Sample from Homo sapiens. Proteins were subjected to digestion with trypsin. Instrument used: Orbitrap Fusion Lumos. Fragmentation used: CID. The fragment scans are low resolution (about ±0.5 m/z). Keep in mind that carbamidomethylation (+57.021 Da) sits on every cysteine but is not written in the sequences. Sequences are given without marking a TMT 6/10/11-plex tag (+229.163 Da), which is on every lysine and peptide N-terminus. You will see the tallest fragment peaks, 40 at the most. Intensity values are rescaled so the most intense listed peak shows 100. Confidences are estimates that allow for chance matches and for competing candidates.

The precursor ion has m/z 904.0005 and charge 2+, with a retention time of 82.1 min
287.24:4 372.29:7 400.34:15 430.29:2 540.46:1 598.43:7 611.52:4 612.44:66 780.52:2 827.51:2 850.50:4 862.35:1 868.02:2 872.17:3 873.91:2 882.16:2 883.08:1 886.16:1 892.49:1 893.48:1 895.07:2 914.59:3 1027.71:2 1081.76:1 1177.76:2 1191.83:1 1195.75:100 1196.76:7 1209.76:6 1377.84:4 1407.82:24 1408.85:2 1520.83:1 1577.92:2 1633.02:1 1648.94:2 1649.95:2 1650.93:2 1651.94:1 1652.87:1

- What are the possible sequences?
  GLPDPALSTQPAPASR
How sure: 0.99
Also possible: nothing close

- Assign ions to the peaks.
  b1 (287.24), a2 (372.29), b2 (400.34), y4 (430.29), y6 (598.43), b4 (612.44), b6 (780.52), p-H2O 2+ (895.07), y9 (914.59), y10 (1027.71), y12-H2O (1177.76), y12 (1195.75), y12 iso1 (1196.76), b10 (1209.76), b12 (1377.84), y14 (1407.82), y14 iso1 (1408.85), b15 (1633.02)

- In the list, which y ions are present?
  y4, y6, y9, y10, y12 and y14.

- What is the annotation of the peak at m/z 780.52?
  Peak at m/z 780.52, assigned b6: the first 6 residues (GLPDPA), charge 1+.